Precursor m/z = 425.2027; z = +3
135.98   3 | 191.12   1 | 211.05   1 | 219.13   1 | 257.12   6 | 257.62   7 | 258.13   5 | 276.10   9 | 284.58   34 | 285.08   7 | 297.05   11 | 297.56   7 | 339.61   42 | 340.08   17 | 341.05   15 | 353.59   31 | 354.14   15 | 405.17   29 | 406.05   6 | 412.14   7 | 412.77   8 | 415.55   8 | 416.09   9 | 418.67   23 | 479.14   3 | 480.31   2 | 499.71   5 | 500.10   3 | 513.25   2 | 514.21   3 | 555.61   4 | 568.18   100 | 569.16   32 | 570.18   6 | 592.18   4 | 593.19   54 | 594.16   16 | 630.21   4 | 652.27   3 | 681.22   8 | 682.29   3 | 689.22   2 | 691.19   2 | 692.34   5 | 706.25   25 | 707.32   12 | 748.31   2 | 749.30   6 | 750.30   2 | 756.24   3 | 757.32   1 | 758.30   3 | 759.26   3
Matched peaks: 276.10 y2 | 405.17 y3 | 568.18 y4 | 284.58 y4^2 | 681.22 y5 | 593.19 b5 | 297.05 b5^2 | 706.25 b6 | 353.59 b6^2 | 499.71 b8^2 | 406.05 y3 M+1 | 569.16 y4 M+1 | 594.16 b5 M+1 | 682.29 y5 M+1 | 707.32 b6 M+1
Candidate: YKDADIYEEK
Reliability: 99%
Alternatives: none in contention
Formula: C57H84N12O21; Precursor mass error: -0.9 ppm; Share of listed intensity explained: 61%; Bonds covered: 4 of 9; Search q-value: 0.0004; Species: Saccharomyces cerevisiae; Neutral mass: 1272.586 Da

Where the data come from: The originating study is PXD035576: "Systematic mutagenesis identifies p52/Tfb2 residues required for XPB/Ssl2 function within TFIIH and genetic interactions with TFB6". The material is from Saccharomyces cerevisiae. Digested with trypsin. Acquired on Orbitrap Eclipse. Fragments were measured at unit resolution, so match them within 0.5 m/z.